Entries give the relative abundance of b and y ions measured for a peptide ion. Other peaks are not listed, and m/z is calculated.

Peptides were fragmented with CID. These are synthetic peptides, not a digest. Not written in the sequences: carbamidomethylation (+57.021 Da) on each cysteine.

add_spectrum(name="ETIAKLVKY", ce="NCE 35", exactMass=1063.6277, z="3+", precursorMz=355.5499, data={
    182.081: (40, "y1"),
    205.126: (19, "y3(2+)"),
    231.098: (2, "b2"),
    261.668: (72, "y4(2+)"),
    272.160: (2, "b5(2+)"),
    310.176: (93, "y2"),
    325.715: (908, "y5(2+)"),
    361.234: (999, "y6(2+)"),
    409.245: (537, "y3"),
    415.219: (2, "b4"),
    417.776: (111, "y7(2+)"),
    442.284: (13, "b8(2+)"),
    468.300: (14, "y8(2+)"),
    522.329: (87, "y4"),
    543.314: (3, "b5"),
    650.424: (2, "y5"),
    721.461: (1, "y6"),
    755.466: (1, "b7")
})

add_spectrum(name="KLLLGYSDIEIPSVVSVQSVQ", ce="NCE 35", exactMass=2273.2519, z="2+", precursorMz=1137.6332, data={
    333.177: (1, "y3"),
    355.270: (10, "b3"),
    461.235: (29, "y4"),
    468.354: (13, "b4"),
    525.376: (7, "b5"),
    560.304: (9, "y5"),
    623.358: (4, "b11(2+)"),
    647.336: (26, "y6"),
    688.439: (26, "b6"),
    715.401: (5, "b13(2+)"),
    746.404: (21, "y7"),
    775.471: (21, "b7"),
    814.469: (19, "b15(2+)"),
    845.473: (10, "y8"),
    857.985: (16, "b16(2+)"),
    890.498: (45, "b8"),
    907.519: (16, "b17(2+)"),
    932.505: (10, "y9"),
    971.548: (46, "b18(2+)"),
    1003.582: (116, "b9"),
    1029.557: (655, "y10"),
    1064.599: (180, "b20(2+)"),
    1142.642: (4, "y11"),
    1245.709: (999, "b11"),
    1271.684: (40, "y12"),
    1342.762: (16, "b12"),
    1384.768: (20, "y13"),
    1429.794: (23, "b13"),
    1499.795: (6, "y14"),
    1528.862: (102, "b14"),
    1586.827: (10, "y15"),
    1627.931: (158, "b15"),
    1714.963: (20, "b16"),
    1749.891: (4, "y16"),
    1806.912: (11, "y17"),
    1814.031: (81, "b17"),
    1919.996: (8, "y18"),
    1942.090: (16, "b18")
})

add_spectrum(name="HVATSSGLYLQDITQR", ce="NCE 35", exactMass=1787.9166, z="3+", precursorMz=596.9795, data={
    175.119: (28, "y1"),
    237.135: (23, "b2"),
    259.158: (3, "y4(2+)"),
    292.145: (3, "b6(2+)"),
    303.178: (181, "y2"),
    308.172: (12, "b3"),
    320.656: (7, "b7(2+)"),
    377.198: (102, "b8(2+)"),
    380.701: (93, "y6(2+)"),
    404.225: (689, "y3"),
    409.219: (29, "b4"),
    437.243: (204, "y7(2+)"),
    458.730: (343, "b9(2+)"),
    496.251: (28, "b5"),
    515.272: (669, "b10(2+)"),
    517.309: (175, "y4"),
    518.775: (221, "y8(2+)"),
    579.301: (401, "b11(2+)"),
    583.283: (32, "b6"),
    603.828: (33, "y10(2+)"),
    632.336: (484, "y5"),
    636.815: (323, "b12(2+)"),
    640.305: (100, "b7"),
    647.344: (8, "y11(2+)"),
    693.357: (999, "b13(2+)"),
    741.383: (9, "y13(2+)"),
    743.880: (251, "b14(2+)"),
    753.389: (434, "b8"),
    760.395: (633, "y6"),
    826.436: (7, "y15(2+)"),
    873.479: (212, "y7"),
    916.452: (416, "b9"),
    1029.536: (95, "b10"),
    1036.542: (59, "y8"),
    1149.626: (3, "y9"),
    1157.595: (12, "b11"),
    1206.648: (4, "y10"),
    1272.622: (21, "b12"),
    1385.706: (1, "b13")
})

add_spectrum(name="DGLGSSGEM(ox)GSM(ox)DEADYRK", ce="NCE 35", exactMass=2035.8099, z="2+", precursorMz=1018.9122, data={
    303.214: (104, "y2"),
    343.161: (7, "b4"),
    430.193: (16, "b5"),
    466.277: (999, "y3"),
    517.225: (23, "b6"),
    565.743: (13, "y9(2+)"),
    574.247: (18, "b7"),
    581.304: (137, "y4"),
    594.253: (18, "y10(2+)"),
    652.341: (262, "y5"),
    667.771: (60, "y11(2+)"),
    703.289: (108, "b8"),
    732.292: (15, "y12(2+)"),
    760.803: (125, "y13(2+)"),
    781.384: (985, "y6"),
    804.319: (104, "y14(2+)"),
    847.835: (81, "y15(2+)"),
    850.325: (113, "b9"),
    876.346: (399, "y16(2+)"),
    896.411: (190, "y7"),
    907.346: (51, "b10"),
    994.378: (43, "b11"),
    1043.446: (68, "y8"),
    1130.478: (66, "y9"),
    1141.414: (86, "b12"),
    1187.500: (269, "y10"),
    1256.441: (478, "b13"),
    1334.535: (248, "y11"),
    1385.483: (122, "b14"),
    1456.520: (161, "b15"),
    1463.578: (30, "y12"),
    1520.599: (116, "y13"),
    1571.547: (416, "b16"),
    1607.631: (48, "y14"),
    1734.611: (16, "b17"),
    1751.685: (16, "y16")
})

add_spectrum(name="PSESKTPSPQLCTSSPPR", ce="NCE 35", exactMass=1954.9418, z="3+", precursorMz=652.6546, data={
    185.092: (16, "b2"),
    185.116: (16, "y3(2+)"),
    265.134: (5, "b5(2+)"),
    272.148: (25, "y5(2+)"),
    272.172: (25, "y2"),
    314.135: (50, "b3"),
    364.185: (12, "b7(2+)"),
    369.224: (310, "y3"),
    401.167: (72, "b4"),
    402.687: (72, "y7(2+)"),
    407.701: (24, "b8(2+)"),
    456.227: (288, "b9(2+)"),
    456.257: (288, "y4"),
    459.229: (62, "y8(2+)"),
    520.256: (185, "b10(2+)"),
    523.258: (100, "y9(2+)"),
    529.262: (158, "b5"),
    543.289: (436, "y5"),
    571.785: (645, "y10(2+)"),
    576.798: (298, "b11(2+)"),
    615.301: (116, "y11(2+)"),
    630.309: (572, "b6"),
    644.336: (666, "y6"),
    656.814: (10, "b12(2+)"),
    663.827: (128, "y12(2+)"),
    707.338: (63, "b13(2+)"),
    714.351: (271, "y13(2+)"),
    727.362: (44, "b7"),
    750.854: (86, "b14(2+)"),
    778.398: (225, "y14(2+)"),
    794.370: (212, "b15(2+)"),
    804.367: (868, "y7"),
    814.394: (350, "b8"),
    821.914: (538, "y15(2+)"),
    842.896: (31, "b16(2+)"),
    886.436: (988, "y16(2+)"),
    891.422: (29, "b17(2+)"),
    911.447: (29, "b9"),
    917.451: (454, "y8"),
    929.952: (999, "y17(2+)"),
    1039.505: (114, "b10"),
    1045.510: (83, "y9"),
    1142.562: (56, "y10"),
    1152.589: (77, "b11"),
    1229.594: (13, "y11"),
    1312.620: (8, "b12"),
    1326.647: (75, "y12"),
    1427.695: (16, "y13"),
    1500.700: (1, "b14"),
    1587.732: (1, "b15")
})

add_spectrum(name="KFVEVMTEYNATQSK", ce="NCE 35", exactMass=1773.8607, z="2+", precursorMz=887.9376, data={
    276.171: (29, "b2"),
    362.203: (48, "y3"),
    375.239: (78, "b3"),
    406.201: (2, "y7(2+)"),
    418.223: (1, "b7(2+)"),
    463.251: (142, "y4"),
    470.722: (9, "y8(2+)"),
    504.282: (189, "b4"),
    521.246: (6, "y9(2+)"),
    534.288: (95, "y5"),
    564.276: (3, "b9(2+)"),
    603.350: (271, "b5"),
    621.297: (9, "b10(2+)"),
    636.300: (10, "y11(2+)"),
    648.331: (209, "y6"),
    656.816: (14, "b11(2+)"),
    707.340: (30, "b12(2+)"),
    734.391: (307, "b6"),
    750.356: (8, "y13(2+)"),
    771.369: (24, "b13(2+)"),
    811.394: (480, "y7"),
    814.885: (56, "b14(2+)"),
    823.890: (16, "y14(2+)"),
    835.438: (172, "b7"),
    940.437: (316, "y8"),
    964.481: (242, "b8"),
    1041.485: (706, "y9"),
    1127.544: (139, "b9"),
    1172.525: (999, "y10"),
    1241.587: (81, "b10"),
    1271.594: (418, "y11"),
    1312.624: (130, "b11"),
    1400.636: (285, "y12"),
    1413.672: (110, "b12"),
    1499.705: (261, "y13"),
    1541.730: (95, "b13"),
    1628.762: (36, "b14"),
    1646.773: (172, "y14")
})

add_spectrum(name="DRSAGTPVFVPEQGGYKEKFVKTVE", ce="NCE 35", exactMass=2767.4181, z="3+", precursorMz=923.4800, data={
    272.135: (10, "b2"),
    288.174: (1, "y5(2+)"),
    343.167: (31, "b7(2+)"),
    348.177: (14, "y3"),
    359.167: (17, "b3"),
    392.701: (50, "b8(2+)"),
    430.204: (20, "b4"),
    466.235: (73, "b9(2+)"),
    476.271: (128, "y4"),
    487.226: (18, "b5"),
    490.277: (9, "y8(2+)"),
    515.769: (35, "b10(2+)"),
    554.324: (23, "y9(2+)"),
    564.296: (13, "b11(2+)"),
    575.340: (85, "y5"),
    588.274: (129, "b6"),
    635.856: (10, "y10(2+)"),
    664.366: (43, "y11(2+)"),
    685.326: (23, "b7"),
    692.846: (33, "b13(2+)"),
    692.877: (33, "y12(2+)"),
    721.357: (33, "b14(2+)"),
    722.408: (61, "y6"),
    749.868: (28, "b15(2+)"),
    756.906: (111, "y13(2+)"),
    784.395: (403, "b8"),
    821.428: (60, "y14(2+)"),
    831.400: (76, "b16(2+)"),
    850.503: (167, "y7"),
    869.954: (624, "y15(2+)"),
    895.447: (73, "b17(2+)"),
    931.463: (360, "b9"),
    979.546: (62, "y8"),
    993.023: (65, "y17(2+)"),
    1030.532: (999, "b10"),
    1042.557: (21, "y18(2+)"),
    1091.083: (75, "y19(2+)"),
    1097.550: (34, "b20(2+)"),
    1107.641: (44, "y9"),
    1127.584: (20, "b11"),
    1141.607: (20, "y20(2+)"),
    1147.084: (112, "b21(2+)"),
    1170.118: (14, "y21(2+)"),
    1205.636: (19, "y22(2+)"),
    1211.132: (206, "b22(2+)"),
    1249.152: (21, "y23(2+)"),
    1256.627: (130, "b12"),
    1261.656: (13, "b23(2+)"),
    1270.704: (15, "y10"),
    1311.190: (12, "b24(2+)"),
    1327.726: (27, "y11"),
    1384.686: (75, "b13"),
    1384.747: (75, "y12"),
    1441.707: (20, "b14"),
    1498.729: (16, "b15"),
    1512.806: (11, "y13"),
    1641.848: (9, "y14"),
    1661.792: (16, "b16"),
    1738.901: (119, "y15"),
    1789.887: (4, "b17"),
    1837.969: (6, "y16"),
    1918.929: (1, "b18"),
    1985.038: (1, "y17")
})

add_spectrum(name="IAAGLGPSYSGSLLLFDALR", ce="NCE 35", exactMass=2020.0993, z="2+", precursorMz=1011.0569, data={
    288.203: (9, "y2"),
    313.187: (62, "b4"),
    359.240: (141, "y3"),
    426.271: (103, "b5"),
    474.267: (284, "y4"),
    483.293: (148, "b6"),
    580.345: (1, "b7"),
    621.336: (531, "y5"),
    667.377: (29, "b8"),
    721.388: (3, "y13(2+)"),
    734.420: (508, "y6"),
    769.914: (174, "y14(2+)"),
    798.425: (408, "y15(2+)"),
    830.441: (182, "b9"),
    847.504: (394, "y7"),
    854.967: (210, "y16(2+)"),
    883.478: (582, "y17(2+)"),
    917.473: (99, "b10"),
    918.996: (833, "y18(2+)"),
    954.515: (96, "y19(2+)"),
    960.588: (143, "y8"),
    974.494: (51, "b11"),
    1047.620: (147, "y9"),
    1061.526: (31, "b12"),
    1104.641: (454, "y10"),
    1174.610: (117, "b13"),
    1191.673: (749, "y11"),
    1287.694: (183, "b14"),
    1354.737: (213, "y12"),
    1400.778: (167, "b15"),
    1441.769: (41, "y13"),
    1538.821: (999, "y14"),
    1547.847: (99, "b16"),
    1595.843: (861, "y15"),
    1662.874: (70, "b17"),
    1708.927: (21, "y16"),
    1733.911: (20, "b18"),
    1765.948: (20, "y17"),
    1836.985: (3, "y18"),
    1846.995: (60, "b19")
})

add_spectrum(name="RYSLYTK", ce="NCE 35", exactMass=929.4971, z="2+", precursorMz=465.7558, data={
    147.113: (139, "y1"),
    248.160: (271, "y2"),
    260.648: (1, "b4(2+)"),
    262.658: (1, "y4(2+)"),
    320.172: (15, "b2"),
    342.179: (6, "b5(2+)"),
    387.705: (1, "y6(2+)"),
    407.204: (33, "b3"),
    411.224: (102, "y3"),
    520.288: (348, "b4"),
    524.308: (14, "y4"),
    611.340: (31, "y5"),
    683.351: (999, "b5"),
    774.403: (55, "y6"),
    784.399: (764, "b6")
})